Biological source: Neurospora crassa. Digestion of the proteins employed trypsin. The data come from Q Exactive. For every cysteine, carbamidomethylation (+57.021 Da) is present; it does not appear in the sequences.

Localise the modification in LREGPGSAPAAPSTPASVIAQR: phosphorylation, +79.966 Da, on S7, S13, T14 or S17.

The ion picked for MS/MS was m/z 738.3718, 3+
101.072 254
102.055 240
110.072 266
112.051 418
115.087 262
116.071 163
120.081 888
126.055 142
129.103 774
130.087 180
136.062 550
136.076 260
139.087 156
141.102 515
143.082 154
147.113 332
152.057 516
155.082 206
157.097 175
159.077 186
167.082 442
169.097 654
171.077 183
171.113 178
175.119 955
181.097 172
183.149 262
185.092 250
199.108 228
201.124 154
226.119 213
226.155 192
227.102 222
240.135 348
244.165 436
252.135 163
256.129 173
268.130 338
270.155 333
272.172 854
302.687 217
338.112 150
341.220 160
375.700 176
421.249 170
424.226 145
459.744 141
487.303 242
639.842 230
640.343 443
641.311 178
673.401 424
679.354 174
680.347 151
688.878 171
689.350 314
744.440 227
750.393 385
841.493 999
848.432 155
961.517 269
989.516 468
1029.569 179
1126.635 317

The peptide is LREGPGS[+79.9663]APAAPSTPASVIAQR; the site is S7. y10 at 1029.569 and y11 at 1126.635 can be matched with the modification on S7, but not with it on S13. The site that agrees with y10 at 1029.569 and y11 at 1126.635 is S7 and not T14. The fragment evidence, y6 at 673.401, y8 at 841.493 and y11 at 1126.635, agrees with S7 but not with S17.

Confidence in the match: 0.99
Matched peaks: [(175.12, "y1"), (487.30, "y4"), (673.40, "y6"), (744.44, "y7"), (841.49, "y8"), (421.25, "y8(2+)"), (1029.57, "y10"), (1126.64, "y11"), (679.35, "b7-H3PO4"), (750.39, "b8-H3PO4"), (375.70, "b8-H3PO4(2+)"), (424.23, "b9-H3PO4(2+)"), (459.74, "b10-H3PO4(2+)"), (989.52, "b11-H3PO4"), (240.14, "internal APA"), (256.13, "internal APS"), (101.07, "immonium Q"), (102.06, "immonium E")]